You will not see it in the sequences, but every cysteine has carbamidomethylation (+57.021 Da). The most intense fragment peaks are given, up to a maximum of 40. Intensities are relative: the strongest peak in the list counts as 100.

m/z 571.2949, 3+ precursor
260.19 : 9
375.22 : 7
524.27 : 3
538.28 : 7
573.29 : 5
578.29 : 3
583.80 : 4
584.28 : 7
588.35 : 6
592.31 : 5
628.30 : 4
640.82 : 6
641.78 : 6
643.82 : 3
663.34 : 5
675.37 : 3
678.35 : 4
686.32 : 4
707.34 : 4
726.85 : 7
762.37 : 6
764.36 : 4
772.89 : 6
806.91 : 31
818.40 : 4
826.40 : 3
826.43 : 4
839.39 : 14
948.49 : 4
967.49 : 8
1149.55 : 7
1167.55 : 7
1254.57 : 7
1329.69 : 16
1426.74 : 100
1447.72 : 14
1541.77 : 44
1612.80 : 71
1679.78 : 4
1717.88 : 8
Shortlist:
* VADPFSKKDWYDIK	99%
Mods: none; Calculated mass: 1710.8617 Da; Share of listed intensity explained: 68%; Bonds covered: 8 of 13; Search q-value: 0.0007; Precursor neutral mass: 1710.863 Da; Residues whose order the peaks leave open: F5-K7, D9-Y11, I13-K14
Marked peaks: 375.22 [y3], 588.35 [internal PFSKK], 707.34 [y5-NH3], 726.85 [b12²⁺], 762.37 [y12-H2O²⁺], 806.91 [y13²⁺], 839.39 [y6], 967.49 [y7], 1329.69 [y10], 1426.74 [y11], 1541.77 [y12], 1612.80 [y13]

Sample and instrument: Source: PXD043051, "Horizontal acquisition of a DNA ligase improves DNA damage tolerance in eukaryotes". The biological source of the sample is Adineta vaga. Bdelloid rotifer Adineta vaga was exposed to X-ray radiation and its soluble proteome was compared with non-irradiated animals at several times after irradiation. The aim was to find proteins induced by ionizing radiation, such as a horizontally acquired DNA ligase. Experimental condition: material: whole animal soluble protein extract. Digestion was done with trypsin. Acquisition was done on timsTOF Pro.